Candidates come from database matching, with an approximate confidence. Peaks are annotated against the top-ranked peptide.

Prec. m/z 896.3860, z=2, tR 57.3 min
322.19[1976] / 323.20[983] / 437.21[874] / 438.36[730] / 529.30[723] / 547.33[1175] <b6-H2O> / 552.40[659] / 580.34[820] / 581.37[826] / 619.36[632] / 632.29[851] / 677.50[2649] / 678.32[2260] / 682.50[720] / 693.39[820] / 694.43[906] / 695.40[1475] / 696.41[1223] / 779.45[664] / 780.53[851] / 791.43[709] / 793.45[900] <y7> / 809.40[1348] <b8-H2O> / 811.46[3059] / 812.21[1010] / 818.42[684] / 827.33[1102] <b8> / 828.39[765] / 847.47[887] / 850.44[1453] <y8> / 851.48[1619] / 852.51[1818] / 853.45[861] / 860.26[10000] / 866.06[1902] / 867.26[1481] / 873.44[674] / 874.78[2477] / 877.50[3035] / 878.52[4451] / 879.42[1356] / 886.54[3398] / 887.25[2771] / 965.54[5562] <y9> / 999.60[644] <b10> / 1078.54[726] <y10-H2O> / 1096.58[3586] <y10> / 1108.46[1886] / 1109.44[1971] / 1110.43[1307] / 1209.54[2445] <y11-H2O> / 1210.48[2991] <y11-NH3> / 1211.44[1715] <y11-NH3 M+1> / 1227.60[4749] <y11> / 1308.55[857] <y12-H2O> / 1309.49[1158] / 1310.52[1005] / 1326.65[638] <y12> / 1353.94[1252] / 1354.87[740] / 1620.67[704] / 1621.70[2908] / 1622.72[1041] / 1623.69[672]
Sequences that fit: {"SGFSSVMMDGSLMEDAK": "90%"}
Modified residues: none
Calculated mass: 1790.7525 Da
Backbone bonds with an ion: 6 of 16
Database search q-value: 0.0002
From protein: Fructose-1,6-bisphosphate aldolase (BAE27_14750, A0A1E7YIX5)
Residues: 97-113
Taxon: Acidithiobacillus caldus
Precursor neutral mass: 1790.757 Da

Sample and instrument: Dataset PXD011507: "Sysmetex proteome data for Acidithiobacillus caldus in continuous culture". Sample from Acidithiobacillus caldus. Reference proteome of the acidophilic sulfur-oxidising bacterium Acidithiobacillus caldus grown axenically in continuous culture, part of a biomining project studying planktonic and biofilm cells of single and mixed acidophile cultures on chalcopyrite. Recorded for this sample: strain: DSM 8584; genome: GCF_000175575.2; setting: axenic continuous culture, 38 °C; medium: Mackintosh basal salt medium with 5 mM potassium tetrathionate, pH 2.0. Enzyme: trypsin. Instrument and fragmentation method: LTQ Orbitrap Elite, CID. MS2 resolution: low (0.5 m/z tolerance).